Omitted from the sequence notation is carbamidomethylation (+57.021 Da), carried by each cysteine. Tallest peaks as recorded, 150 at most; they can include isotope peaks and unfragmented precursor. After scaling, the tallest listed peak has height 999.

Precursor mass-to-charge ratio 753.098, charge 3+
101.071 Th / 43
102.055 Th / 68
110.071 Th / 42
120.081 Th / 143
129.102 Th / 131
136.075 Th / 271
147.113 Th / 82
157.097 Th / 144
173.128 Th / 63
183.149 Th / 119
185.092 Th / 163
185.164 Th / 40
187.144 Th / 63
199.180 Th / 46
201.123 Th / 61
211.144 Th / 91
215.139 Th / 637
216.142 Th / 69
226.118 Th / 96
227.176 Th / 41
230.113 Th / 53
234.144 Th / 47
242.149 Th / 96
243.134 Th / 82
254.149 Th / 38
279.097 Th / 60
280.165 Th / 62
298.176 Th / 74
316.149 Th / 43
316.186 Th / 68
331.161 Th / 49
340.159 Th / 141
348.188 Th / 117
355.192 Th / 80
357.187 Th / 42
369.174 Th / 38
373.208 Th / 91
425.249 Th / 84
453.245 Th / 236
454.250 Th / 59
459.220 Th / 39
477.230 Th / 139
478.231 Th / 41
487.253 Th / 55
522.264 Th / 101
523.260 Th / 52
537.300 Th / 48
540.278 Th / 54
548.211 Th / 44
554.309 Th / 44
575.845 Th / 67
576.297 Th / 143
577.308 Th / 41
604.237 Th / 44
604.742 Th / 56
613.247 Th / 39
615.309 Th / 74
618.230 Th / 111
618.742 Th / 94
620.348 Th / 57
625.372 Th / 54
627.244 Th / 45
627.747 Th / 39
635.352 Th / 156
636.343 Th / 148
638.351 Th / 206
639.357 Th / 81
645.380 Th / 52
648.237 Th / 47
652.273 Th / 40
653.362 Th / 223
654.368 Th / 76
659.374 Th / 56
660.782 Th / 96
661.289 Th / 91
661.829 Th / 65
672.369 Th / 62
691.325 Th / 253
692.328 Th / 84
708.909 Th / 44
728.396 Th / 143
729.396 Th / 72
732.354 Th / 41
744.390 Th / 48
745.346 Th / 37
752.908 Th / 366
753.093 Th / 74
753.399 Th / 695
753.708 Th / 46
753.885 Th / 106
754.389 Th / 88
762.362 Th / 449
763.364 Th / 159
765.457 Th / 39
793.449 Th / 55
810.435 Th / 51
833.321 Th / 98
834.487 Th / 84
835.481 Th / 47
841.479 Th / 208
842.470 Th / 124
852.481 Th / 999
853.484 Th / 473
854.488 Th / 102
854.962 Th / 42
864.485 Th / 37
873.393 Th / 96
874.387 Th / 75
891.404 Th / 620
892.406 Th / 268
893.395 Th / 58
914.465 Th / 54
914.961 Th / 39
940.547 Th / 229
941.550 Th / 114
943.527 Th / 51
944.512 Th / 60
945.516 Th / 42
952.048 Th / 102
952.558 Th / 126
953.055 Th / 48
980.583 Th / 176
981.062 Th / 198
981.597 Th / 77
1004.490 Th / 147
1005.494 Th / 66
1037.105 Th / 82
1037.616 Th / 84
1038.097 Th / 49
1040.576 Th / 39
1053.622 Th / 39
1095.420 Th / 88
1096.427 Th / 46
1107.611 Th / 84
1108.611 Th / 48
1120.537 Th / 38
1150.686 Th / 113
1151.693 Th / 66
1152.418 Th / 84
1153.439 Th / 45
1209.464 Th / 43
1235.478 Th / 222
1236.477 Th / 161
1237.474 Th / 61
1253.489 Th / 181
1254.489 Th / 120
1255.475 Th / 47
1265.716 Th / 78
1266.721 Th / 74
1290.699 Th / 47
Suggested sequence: SPLGPIEVAKDPIVLIQNPEK
Chance of being right: 99%
Modified residues: none
Molecular formula: C103H173N25O31
Share of listed intensity explained: 19%
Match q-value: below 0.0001
Measured neutral mass: 2256.272 Da
Order not fixed by the main ion series: S1-P2, P5-V8, P19-E20
Assignments: 940.547 = y(8); 841.479 = y(7); 185.092 = b(2); 157.097 = a(2); 728.396 = y(6); 129.102 = y(1)-H2O; 952.558 = y(17)^2 13C; 941.550 = y(8) 13C; 1150.686 = y(10); 952.048 = y(17)^2; 373.208 = y(3); 1037.616 = y(19)^2 13C; 1107.611 = b(11); 1037.105 = y(19)^2; 147.113 = y(1); 1265.716 = y(11); 615.309 = y(5); 298.176 = b(3); 1266.721 = y(11) 13C; 729.396 = y(6) 13C; 102.055 = imm(E); 575.845 = y(10)^2; 1151.693 = y(10) 13C; 280.165 = b(3)-H2O; 659.374 = b(13)^2; 487.253 = y(4); 793.449 = b(8); 943.527 = y(17)-NH3^2; 1108.611 = b(11) 13C; 953.055 = y(17)^2 13C2; 554.309 = b(11)^2; 708.909 = b(14)^2; 101.071 = imm(Q); 1053.622 = y(9); 765.457 = b(15)^2; 864.485 = b(9)
Another precursor seems to contribute: YDTMHGQFDGTIEADVENSK, 3+, precursor 752.99. Ions: 234.144 = y(2); 279.097 = b(2); 348.188 = y(3); 477.230 = y(4); 576.297 = y(5); 691.325 = y(6); 762.362 = y(7); 833.321 = b(7); 891.404 = y(8); 1004.490 = y(9); 1095.420 = b(9); 1253.489 = b(11)

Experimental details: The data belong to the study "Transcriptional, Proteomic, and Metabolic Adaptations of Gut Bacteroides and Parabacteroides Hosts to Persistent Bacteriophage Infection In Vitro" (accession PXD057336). Cleaved with trypsin. The mass spectrometer used was Orbitrap Exploris 480, with HCD as the fragmentation method.